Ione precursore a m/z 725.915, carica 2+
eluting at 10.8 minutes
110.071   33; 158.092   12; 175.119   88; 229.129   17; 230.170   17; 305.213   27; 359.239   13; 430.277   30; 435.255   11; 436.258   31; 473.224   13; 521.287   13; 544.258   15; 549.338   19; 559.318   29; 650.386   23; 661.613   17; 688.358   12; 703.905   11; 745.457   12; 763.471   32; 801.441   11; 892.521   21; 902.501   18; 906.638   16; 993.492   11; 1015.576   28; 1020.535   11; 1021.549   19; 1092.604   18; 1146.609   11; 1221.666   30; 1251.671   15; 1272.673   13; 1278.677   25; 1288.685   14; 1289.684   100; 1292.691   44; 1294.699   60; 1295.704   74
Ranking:
- [TMTpro]-MITIEEALAR (near certain)
Chemical formula: C57[13C]7H112N14[15N]2O19S
Intensity explained: 47%
Cleavages seen: 8 of 9
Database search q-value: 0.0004
From protein: SAM and SH3 domain-containing protein 1 (SASH1, O94885)
Marked peaks:
- 175.119: y1
- 763.471: b4
- 436.258: b1
- 430.277: y4
- 559.318: y5
- 1015.576: y9
- 305.213: whole tag
- 650.386: b3
- 892.521: b5
- 1021.549: b6
- 549.338: b2
- 1092.604: b7
- 902.501: y8
- 229.129: y2-NH3
- 473.224: internal TIEE
- 359.239: y3
- 745.457: b4-H2O
- 158.092: y1-NH3
- 688.358: y6
- 801.441: y7

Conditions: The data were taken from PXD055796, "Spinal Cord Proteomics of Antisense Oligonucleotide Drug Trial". The biological material was derived from Homo sapiens. Conditions of this sample: run type: fraction series; material: spinal cord tissue; extract: high-pH reversed-phase peptide fraction; fraction: 86. Digestion of the proteins employed trypsin. Mass spectrometer: Orbitrap Astral. Fragmentation method: HCD.